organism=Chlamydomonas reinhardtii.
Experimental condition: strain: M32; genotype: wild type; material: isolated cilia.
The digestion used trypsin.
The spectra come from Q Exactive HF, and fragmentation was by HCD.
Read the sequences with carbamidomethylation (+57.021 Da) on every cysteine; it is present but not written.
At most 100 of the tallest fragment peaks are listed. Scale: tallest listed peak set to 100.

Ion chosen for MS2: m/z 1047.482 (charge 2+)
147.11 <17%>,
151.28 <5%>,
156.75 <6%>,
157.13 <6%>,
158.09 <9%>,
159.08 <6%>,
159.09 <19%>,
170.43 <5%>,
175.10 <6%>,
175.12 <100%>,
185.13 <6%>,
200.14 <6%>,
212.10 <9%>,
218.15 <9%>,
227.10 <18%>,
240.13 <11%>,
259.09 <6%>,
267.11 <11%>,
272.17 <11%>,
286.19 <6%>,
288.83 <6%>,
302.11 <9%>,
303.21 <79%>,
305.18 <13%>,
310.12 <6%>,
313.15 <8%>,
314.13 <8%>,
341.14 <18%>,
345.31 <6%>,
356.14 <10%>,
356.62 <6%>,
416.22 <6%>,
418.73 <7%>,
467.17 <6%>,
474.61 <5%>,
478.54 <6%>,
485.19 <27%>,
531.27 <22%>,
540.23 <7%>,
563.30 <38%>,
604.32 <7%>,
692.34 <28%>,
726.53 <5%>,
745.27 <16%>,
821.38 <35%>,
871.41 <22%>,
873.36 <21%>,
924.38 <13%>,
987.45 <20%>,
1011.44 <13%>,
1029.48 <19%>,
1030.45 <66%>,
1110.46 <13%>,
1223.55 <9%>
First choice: ALWDEHGDWLPNEPESAK (prob. 90%)
Formula: C94H132N24O31; Intensity explained: 19%; Bond coverage: 8 of 17; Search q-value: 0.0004; Source protein: Flagellar associated protein (CHLRE_12g536600v5, A0A2K3D574); Residues whose order the peaks leave open: A1-L2, W3-D8, P11-E13, P14-E15
Peak identities: {"147.11": "y1", "218.15": "y2", "305.18": "y3", "531.27": "y5", "871.41": "y8", "185.13": "b2", "924.38": "b8", "1110.46": "b9", "1223.55": "b10", "200.14": "y2-H2O", "416.22": "y4-H2O", "157.13": "a2", "159.09": "imm(W)"}